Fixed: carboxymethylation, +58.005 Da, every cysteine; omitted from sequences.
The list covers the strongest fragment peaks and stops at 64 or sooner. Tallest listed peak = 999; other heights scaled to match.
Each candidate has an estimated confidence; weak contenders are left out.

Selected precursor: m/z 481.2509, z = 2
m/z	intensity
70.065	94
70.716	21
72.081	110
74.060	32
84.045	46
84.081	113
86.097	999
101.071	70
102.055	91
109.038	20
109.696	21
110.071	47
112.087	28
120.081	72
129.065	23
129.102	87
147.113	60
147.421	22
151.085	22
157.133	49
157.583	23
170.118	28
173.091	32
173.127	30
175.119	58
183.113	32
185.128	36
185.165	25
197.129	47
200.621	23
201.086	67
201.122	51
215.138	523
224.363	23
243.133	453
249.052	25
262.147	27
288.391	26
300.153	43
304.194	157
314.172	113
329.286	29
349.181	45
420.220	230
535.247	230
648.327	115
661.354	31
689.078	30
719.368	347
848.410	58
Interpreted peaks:
| m/z | ion |
|---|---|
| 84.045 | immonium E-H2O |
| 86.097 | immonium L/I |
| 102.055 | immonium E |
| 112.087 | immonium R-NH3 |
| 157.133 | int. AL-CO |
| 173.091 | int. EA-CO |
| 175.119 | y1 |
| 185.128 | int. AL |
| 201.086 | int. EA |
| 215.138 | a2 |
| 243.133 | b2 |
| 300.153 | int. ALD |
| 314.172 | b3 |
| 349.181 | y3 |
| 420.220 | y4 |
| 535.247 | y5 |
| 648.327 | y6 |
| 719.368 | y7 |
| 848.410 | y8 |
Possible peptides:
1) LEALDASSR (almost certain, 99%)
Chemical formula: C39H68N12O16; Calculated mass: 960.4876 Da; Error: -0.4 ppm; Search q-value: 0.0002; Source protein: Clathrin light chain (CLTA, A0A8I3WJE5); Protein's organism: Callithrix jacchus; Measured neutral mass: 960.487 Da

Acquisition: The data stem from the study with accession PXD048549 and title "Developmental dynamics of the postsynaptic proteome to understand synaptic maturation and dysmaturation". Species listed for the study: Callithrix jacchus and Mus musculus. Sample details: health: normal; time: adult; extract: postsynaptic density fraction. Proteolysis was carried out with trypsin. These are HCD spectra acquired on Q Exactive HF-X.